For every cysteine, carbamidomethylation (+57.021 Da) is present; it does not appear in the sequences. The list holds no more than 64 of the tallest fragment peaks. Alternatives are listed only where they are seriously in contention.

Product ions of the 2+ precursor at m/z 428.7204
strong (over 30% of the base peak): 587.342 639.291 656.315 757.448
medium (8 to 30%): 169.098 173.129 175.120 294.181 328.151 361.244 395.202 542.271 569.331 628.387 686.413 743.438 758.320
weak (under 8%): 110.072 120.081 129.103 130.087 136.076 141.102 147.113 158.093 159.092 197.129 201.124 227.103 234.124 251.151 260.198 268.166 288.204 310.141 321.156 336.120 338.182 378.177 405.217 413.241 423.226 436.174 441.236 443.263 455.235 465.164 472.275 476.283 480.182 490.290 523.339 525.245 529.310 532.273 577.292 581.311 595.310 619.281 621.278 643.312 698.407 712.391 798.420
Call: SLNFGYR
Match probability: 98%
Mods: none
Molecular formula: C39H57N11O11
Theoretical neutral mass: 855.4239 Da
Bonds covered: 5 of 6
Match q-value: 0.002
Organism: Toxoplasma gondii
Measured neutral mass: 855.426 Da
Order not shown by the fragments: S1-L2
Annotation:
175.120  y1
338.182  y2
395.202  y3
542.271  y4
656.315  y5
201.124  b2
158.093  y1-NH3
321.156  y2-NH3
378.177  y3-NH3
525.245  y4-NH3
639.291  y5-NH3
173.129  a2
120.081  immonium F
136.076  immonium Y

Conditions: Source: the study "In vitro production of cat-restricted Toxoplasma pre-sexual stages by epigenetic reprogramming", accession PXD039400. The study covers Homo sapiens and Toxoplasma gondii RH. Conditions of this sample: strain: RH AP2XII-1 mAID / AP2XI-2 mAID; material: infected human foreskin fibroblast cells; genotype: AP2XII-1 and AP2XI-2 conditional double knockdown (auxin-inducible degron); treatment: indole-3-acetic acid (AP2 depletion); time: 48 h; medium: DMEM with 10% fetal bovine serum. enzyme=trypsin. Note that the instrument was Q Exactive HF.